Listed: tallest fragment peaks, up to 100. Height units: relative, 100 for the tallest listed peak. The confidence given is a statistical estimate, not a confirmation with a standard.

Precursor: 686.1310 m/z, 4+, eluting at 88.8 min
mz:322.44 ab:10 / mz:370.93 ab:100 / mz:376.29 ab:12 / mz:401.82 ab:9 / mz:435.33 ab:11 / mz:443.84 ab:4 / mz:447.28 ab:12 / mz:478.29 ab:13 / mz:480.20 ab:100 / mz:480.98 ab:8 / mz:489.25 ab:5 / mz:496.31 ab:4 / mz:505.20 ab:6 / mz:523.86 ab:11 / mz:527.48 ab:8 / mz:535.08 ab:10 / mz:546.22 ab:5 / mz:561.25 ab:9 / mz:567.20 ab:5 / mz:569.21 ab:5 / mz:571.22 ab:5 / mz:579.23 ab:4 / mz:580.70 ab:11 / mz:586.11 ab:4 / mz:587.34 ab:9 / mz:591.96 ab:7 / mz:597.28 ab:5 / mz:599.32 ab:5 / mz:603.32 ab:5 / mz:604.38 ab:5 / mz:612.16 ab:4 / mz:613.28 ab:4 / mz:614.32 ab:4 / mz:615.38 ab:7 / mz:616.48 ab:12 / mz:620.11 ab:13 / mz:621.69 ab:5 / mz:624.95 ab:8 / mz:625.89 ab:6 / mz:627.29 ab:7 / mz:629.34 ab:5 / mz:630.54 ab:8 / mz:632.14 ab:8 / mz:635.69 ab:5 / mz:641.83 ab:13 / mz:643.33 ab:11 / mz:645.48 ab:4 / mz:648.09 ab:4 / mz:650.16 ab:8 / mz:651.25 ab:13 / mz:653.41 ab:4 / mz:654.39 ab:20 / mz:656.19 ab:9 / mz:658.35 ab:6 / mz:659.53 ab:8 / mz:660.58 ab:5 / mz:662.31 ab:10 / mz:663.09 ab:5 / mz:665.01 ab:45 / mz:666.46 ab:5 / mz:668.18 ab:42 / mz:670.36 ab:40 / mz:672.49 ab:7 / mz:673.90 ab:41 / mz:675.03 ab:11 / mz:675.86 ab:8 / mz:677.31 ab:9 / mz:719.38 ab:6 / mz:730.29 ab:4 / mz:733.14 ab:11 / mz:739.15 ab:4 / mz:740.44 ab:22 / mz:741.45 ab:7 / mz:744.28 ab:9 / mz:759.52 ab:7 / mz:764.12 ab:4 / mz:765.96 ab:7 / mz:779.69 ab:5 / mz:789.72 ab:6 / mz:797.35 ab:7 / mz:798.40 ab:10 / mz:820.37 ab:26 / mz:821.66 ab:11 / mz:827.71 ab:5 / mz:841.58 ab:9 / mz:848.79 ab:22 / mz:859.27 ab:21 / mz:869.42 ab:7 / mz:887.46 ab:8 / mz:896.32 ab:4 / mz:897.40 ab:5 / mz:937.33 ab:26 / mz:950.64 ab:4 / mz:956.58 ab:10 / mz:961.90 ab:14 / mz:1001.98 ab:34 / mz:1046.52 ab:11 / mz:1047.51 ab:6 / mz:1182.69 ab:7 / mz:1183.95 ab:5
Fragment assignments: 376.29 [y(1) +K[TMT6plex]] | 447.28 [y(2) +A] | 643.33 [y(4) +PV] | 322.44 [y(4) 2+] | 740.44 [y(5) +P] | 370.93 [y(5) 2+] | 869.42 [y(6) +E] | 435.33 [y(6) 2+] | 848.79 [y(13) 2+] | 961.90 [y(15) 2+ +PE] | 670.36 [y(16) 3+ +S] | 820.37 [b(6)] | 1046.52 [b(8) +PE] | 887.46 [b(14) 2+] | 1001.98 [b(16) 2+ +VE] | 741.45 [y(5) M+1] | 1047.51 [b(8) M+1]
ID: [TMT6plex]-SVESTSPEPSK[Acetyl]IM[Oxidation]LVEPPVAK[TMT6plex] (almost certain)
Modified residues: a TMT 6/10/11-plex tag on the N-terminus, acetylation on K11, oxidation on M13 and a TMT 6/10/11-plex tag on K21; Calculated monoisotopic mass: 2740.4974 Da; Explained intensity: 30%; From protein: Protein SON (SON, P18583); Position in protein: 278-298; Taxon: Homo sapiens; Precursor neutral mass: 2740.495 Da

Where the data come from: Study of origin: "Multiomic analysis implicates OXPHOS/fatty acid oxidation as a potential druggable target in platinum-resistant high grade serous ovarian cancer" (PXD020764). The sample analysed here came from Homo sapiens. Cell lysates digested, acetyl-lysine peptides enriched with an antibody, TMT-10plex labelled with a pooled bridge channel, analysed by LC-MS/MS on an Orbitrap Fusion. The sample: material: cells; health: high grade serous ovarian cancer; extract: acetyl-lysine peptide enrichment (acetylome); multiplexed conditions: cell line pairs (platinum-sensitive and resistant), carboplatin 8 h, 24 h or vehicle, plus bridge channel. Proteolysis was carried out with trypsin. MS instrument: Orbitrap Fusion | fragmentation: CID. Fragment m/z values are accurate only to about 0.5.